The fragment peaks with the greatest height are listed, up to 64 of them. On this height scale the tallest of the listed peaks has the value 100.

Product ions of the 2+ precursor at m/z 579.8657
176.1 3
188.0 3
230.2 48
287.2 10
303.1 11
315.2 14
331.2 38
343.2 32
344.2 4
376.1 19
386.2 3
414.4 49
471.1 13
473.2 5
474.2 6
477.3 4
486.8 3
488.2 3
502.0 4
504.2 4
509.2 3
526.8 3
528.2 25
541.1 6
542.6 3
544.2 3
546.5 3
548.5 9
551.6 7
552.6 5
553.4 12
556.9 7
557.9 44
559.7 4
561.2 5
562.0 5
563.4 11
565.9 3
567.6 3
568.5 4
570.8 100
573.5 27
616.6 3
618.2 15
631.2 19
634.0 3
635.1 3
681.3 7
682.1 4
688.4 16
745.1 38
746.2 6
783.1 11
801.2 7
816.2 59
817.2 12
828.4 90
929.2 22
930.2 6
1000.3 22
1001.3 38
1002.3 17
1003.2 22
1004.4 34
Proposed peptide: [TMT6plex]-IAGGPGTK[TMT6plex] (secure, 99%)
Chemical formula: C46[13C]8H93N11[15N]2O14
Calculated monoisotopic mass: 1157.7174 Da
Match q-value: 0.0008
Stretches of unproven order: P5-G6
Explained peaks: a1 = 315.2 | b1 = 343.2 | y1 = 376.1 | a2 = 386.2 | b2 = 414.4 | b3 = 471.1 | y2 = 477.3 | b4 = 528.2 | p-18^2+ = 570.8 | y4 = 631.2 | y5 = 688.4 | y6 = 745.1 | y6 iso1 = 746.2 | b7 = 783.1 | y7 = 816.2 | y7 iso1 = 817.2

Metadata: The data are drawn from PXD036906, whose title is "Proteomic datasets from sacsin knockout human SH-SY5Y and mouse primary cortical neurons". Biological source: Mus musculus. The peptides come from proteins digested with trypsin. Which fragmentation method? CID. Fragment masses are of low resolution, good to about 0.5 m/z.